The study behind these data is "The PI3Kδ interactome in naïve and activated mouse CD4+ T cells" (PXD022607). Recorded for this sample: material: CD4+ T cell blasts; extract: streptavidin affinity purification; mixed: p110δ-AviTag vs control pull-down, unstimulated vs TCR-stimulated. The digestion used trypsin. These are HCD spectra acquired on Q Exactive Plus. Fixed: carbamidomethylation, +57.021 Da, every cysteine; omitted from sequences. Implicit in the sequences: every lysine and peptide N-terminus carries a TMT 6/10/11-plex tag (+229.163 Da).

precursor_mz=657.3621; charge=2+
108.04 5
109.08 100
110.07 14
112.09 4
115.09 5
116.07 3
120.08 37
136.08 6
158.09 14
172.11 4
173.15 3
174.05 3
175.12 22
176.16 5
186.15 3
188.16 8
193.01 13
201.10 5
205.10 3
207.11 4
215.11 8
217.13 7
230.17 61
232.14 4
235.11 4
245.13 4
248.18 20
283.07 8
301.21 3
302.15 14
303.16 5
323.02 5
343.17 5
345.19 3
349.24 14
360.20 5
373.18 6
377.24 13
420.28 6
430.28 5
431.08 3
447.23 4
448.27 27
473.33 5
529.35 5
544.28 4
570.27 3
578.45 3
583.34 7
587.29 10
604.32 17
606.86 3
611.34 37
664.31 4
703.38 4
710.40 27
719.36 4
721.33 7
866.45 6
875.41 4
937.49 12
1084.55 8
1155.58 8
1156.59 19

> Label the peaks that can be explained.
y1 +R	175.12
y2 +G	232.14
y4 +GA	360.20
y6 +PF	604.32
y7 +V	703.38
y8 +Y	866.45
y9 +A	937.49
b1 +F	377.24
b2 +A	448.27
b3 +Y	611.34
b4 +V	710.40
y1-NH3	158.09
y2-NH3	215.11
y4-NH3	343.17
y6-NH3	587.29
a1	349.24
a2	420.28
a3	583.34
internal-FG	205.10
internal-AY-CO	207.11
internal-PF-CO	217.13
internal-AY	235.11
internal-PF	245.13
internal-PFG	302.15
internal-PFGA	373.18
imm. R-NH3	112.09
imm. F	120.08
imm. Y	136.08
intact tag	230.17

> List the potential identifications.
#1 FAYVPFGAGR (prob. 99%)

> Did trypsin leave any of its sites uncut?
It has none.